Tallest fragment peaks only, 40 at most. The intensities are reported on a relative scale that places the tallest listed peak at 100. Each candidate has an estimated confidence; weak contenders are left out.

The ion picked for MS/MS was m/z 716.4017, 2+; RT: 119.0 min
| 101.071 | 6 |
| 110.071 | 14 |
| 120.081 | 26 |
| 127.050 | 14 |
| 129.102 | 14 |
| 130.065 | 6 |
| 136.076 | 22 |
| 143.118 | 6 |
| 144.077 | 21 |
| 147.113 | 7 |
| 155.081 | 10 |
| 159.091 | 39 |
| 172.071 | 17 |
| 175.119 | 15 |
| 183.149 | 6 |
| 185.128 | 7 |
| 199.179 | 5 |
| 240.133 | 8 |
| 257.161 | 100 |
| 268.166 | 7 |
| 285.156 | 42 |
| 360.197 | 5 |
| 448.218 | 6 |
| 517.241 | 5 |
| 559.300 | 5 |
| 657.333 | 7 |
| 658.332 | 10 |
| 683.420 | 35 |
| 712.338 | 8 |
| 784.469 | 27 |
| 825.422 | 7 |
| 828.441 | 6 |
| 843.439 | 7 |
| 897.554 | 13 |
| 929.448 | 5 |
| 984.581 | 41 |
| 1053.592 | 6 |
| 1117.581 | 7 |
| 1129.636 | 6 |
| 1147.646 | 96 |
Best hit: [Carbamidomethyl]-NIYSLTPLLGQR
Probability: 85%
Lower-ranked matches: none of these, probability 15%
Mods: carbamidomethylation on the N-terminus; Theoretical neutral mass: 1430.7882 Da; Explained intensity: 66%; Backbone bonds with an ion: 9 of 11; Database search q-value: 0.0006; Neutral mass: 1430.789 Da; Residues the ladder does not order: P7-L9
Peak labels: 257.161 = a2, 1147.646 = y10, 285.156 = b2, 984.581 = y9, 683.420 = y6, 784.469 = y7, 136.076 = immonium Y, 144.077 = a1, 172.071 = b1, 175.119 = y1, 897.554 = y8, 1129.636 = b10, 448.218 = b3, 101.071 = immonium Q, 517.241 = b4-H2O, 360.197 = y3

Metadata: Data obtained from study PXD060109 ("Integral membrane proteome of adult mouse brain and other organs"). Organism(s): Mus musculus. Experimental condition: genotype: wild type; material: bladder; extract: integral membrane fraction (carbonate-extracted); time: adult. The proteins had been digested by trypsin.